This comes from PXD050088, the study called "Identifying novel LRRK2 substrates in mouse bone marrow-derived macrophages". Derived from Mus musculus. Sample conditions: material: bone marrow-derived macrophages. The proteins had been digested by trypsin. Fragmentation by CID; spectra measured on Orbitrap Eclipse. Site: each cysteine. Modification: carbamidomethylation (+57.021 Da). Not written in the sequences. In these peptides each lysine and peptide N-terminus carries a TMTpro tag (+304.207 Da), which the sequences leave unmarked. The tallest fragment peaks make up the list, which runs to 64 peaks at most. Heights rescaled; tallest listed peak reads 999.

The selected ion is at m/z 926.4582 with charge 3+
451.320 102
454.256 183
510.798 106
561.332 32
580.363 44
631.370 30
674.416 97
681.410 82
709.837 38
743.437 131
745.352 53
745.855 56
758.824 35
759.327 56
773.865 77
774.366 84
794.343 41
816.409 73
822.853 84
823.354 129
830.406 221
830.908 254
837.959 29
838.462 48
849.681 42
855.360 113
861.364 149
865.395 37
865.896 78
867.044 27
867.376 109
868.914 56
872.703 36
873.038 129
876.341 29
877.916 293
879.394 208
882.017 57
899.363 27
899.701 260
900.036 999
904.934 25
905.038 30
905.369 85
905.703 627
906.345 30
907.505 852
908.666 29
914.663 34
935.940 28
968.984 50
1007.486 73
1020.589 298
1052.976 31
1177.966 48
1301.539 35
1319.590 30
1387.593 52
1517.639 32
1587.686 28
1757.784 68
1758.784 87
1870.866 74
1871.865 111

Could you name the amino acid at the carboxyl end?
Residue: lysine (K).

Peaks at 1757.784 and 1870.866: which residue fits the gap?
The peaks are 113.082 apart, matching leucine or isoleucine (L/I) with residue mass 113.084.

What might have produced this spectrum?
#1 QQLS[Phospho]PS[Phospho]PGQEAGILPETEK, firm, 99%

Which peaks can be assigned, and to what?
451.320 is y_1 +K, 580.363 is y_2 +E, 681.410 is y_3 +T, 907.505 is y_5 +PE, 454.256 is y_5 2+, 1020.589 is y_6 +L, 510.798 is y_6 2+, 631.370 is y_9 2+ +AGI, 968.984 is y_15 2+, 561.332 is b_2 +QQ, 674.416 is b_3 +L, 1387.593 is b_9, 1587.686 is b_11 +EA, 1757.784 is b_13 +GI, 1870.866 is b_14 +L, 743.437 is b_4-H3PO4, 1007.486 is b_6-H3PO4, 1758.784 is b_13 13C, 1871.865 is b_14 13C

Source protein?
Cytoplasmic polyadenylation element-binding protein 4 (Cpeb4, Q7TN98), residues 94 to 112.

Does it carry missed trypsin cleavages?
No site was missed.